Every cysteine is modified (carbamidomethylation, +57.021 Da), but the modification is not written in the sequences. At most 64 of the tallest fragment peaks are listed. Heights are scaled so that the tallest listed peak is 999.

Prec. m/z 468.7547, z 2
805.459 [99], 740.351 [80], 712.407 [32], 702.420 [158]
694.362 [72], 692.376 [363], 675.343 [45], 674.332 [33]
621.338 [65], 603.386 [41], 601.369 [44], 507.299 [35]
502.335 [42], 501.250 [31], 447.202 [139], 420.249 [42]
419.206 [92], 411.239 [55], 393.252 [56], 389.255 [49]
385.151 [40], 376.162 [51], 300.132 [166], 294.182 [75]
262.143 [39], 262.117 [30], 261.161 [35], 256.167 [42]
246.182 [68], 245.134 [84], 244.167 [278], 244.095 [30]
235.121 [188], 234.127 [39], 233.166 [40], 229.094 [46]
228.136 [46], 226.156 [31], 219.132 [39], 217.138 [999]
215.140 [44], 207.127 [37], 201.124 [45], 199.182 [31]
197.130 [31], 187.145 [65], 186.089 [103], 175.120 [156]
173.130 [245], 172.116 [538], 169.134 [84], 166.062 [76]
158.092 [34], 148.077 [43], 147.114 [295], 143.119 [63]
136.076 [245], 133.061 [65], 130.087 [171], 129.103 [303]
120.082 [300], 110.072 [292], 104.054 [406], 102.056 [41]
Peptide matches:
#1 MIANNFVK (secure)
Precursor mass error: +5.3 ppm; Intensity explained: 48%; Bonds covered: 7 of 7; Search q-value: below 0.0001; Protein match: Dck1p (DCK1, A0A1D8PH11); Taxon: Candida albicans; Observed mass: 935.495 Da
Peak identities:
- y1 +K, 147.114
- y2 +V, 246.182
- y3 +F, 393.252
- y4 +N, 507.299
- y5 +N, 621.338
- y6 +A, 692.376
- y7 +I, 805.459
- b2 +MI, 245.134
- y1-H2O, 129.103
- y1-NH3, 130.087
- y6-NH3, 675.343
- a2, 217.138
- int. ANN, 300.132
- int. NNF, 376.162
- int. ANNF, 447.202
- M immonium, 104.054
- F immonium, 120.082

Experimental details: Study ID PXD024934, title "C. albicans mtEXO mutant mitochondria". Species of origin: Candida albicans. Conditions of this sample: material: isolated mitochondria; extract: FASP trypsin digest. Proteolytic enzyme: trypsin. The fragmentation method was HCD, and the measurements were made on LTQ Orbitrap Elite.